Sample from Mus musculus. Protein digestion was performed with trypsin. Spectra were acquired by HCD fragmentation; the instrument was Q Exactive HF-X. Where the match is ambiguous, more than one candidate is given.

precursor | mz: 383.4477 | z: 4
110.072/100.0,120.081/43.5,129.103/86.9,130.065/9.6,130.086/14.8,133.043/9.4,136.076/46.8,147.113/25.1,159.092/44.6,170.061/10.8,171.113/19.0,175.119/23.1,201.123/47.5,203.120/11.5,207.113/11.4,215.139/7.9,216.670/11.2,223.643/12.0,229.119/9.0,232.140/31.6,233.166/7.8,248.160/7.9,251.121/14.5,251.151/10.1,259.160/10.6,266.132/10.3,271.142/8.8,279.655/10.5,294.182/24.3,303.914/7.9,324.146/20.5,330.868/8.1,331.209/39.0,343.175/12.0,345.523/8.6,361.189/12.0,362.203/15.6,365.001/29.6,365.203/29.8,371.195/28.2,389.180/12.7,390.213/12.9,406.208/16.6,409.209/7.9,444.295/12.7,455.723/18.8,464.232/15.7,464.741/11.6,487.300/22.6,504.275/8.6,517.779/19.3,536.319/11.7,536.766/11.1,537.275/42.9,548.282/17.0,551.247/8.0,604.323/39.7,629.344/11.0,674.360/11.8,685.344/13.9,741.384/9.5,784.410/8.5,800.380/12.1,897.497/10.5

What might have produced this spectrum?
{"KYNPTWHC[+57.0215]IVGR": 0.99}

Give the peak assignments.
y_1 175.12; y_2 232.14; y_3 331.21; y_4 444.30; y_5 604.32; y_6 741.38; y_6^2 371.20; b_3 406.21; b_7^2 464.23; b_3-NH3 389.18; immonium H 110.07; immonium C(cam) 133.04; immonium Y 136.08; immonium W 159.09

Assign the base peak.
Ion: immonium H. m/z: 110.072. Corresponds to the immonium ion of histidine.

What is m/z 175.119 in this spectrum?
Ion: y_1. m/z: 175.119. Corresponds to the last residue (R), charge 1+.